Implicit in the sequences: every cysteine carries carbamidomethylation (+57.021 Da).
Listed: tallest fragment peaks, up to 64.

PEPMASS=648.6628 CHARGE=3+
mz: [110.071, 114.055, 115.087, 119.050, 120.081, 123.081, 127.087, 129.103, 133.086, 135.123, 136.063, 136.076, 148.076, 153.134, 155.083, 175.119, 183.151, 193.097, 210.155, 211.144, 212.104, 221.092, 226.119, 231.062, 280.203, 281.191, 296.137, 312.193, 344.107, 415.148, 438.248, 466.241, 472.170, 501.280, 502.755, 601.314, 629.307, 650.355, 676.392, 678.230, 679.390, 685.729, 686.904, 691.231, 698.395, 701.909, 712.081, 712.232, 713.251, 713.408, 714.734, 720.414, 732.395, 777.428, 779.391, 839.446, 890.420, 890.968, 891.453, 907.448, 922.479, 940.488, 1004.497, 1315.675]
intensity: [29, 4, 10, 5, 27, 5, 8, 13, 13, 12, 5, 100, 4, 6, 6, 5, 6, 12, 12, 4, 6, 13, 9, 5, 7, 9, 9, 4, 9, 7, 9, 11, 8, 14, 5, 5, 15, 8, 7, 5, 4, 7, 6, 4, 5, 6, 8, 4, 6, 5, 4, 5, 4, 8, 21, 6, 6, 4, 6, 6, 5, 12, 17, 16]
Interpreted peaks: y1 +K[Label:13C(6)] = 153.134; y2 +G = 210.155; y3 +A = 281.191; y5 +GY = 501.280; y7 +MF = 779.391; y8 +Q = 907.448; y9 +P = 1004.497; y9^2 = 502.755; y12 +PIT = 1315.675; y17^2 = 890.968; b2 +YG = 221.092; b6 = 629.307; b8 +PI = 839.446; b9 +T = 940.488; y1-18 = 135.123; y8-17 = 890.420; y11-17^2 = 601.314; b9-18 = 922.479; a2 = 193.097; int. PI-28 = 183.151; int. PI = 211.144; int. PQ = 226.119; int. SAH = 296.137; int. PIT = 312.193; Imm-H = 110.071; Imm-F = 120.081; Imm-Y = 136.076
Sequences that fit:
#1 YGLSAHPITPQMFGYAGK[Label:13C(6)] - very high, 99%
Formula: C84[13C]6H132N22O24S
Calculated monoisotopic mass: 1942.9707 Da
Error: -2.1 ppm
Matched intensity: 61%
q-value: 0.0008
Protein's organism: Mus musculus
Precursor neutral mass: 1942.967 Da
Residues the ladder does not order: L3-H6, P7-I8, M12-F13, G14-Y15

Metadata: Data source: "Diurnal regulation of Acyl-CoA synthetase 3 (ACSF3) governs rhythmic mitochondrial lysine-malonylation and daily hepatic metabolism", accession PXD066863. Organism(s): Mus musculus. Sample conditions: material: liver; genotype: Acsf3 knockdown (sh-Acsf3); time: 21 hour; extract: anti-malonyl-lysine antibody enrichment; spike-in: heavy SILAC liver reference mix. Enzymatic digestion was performed using trypsin. Data were collected with HCD fragmentation on Orbitrap Exploris 480.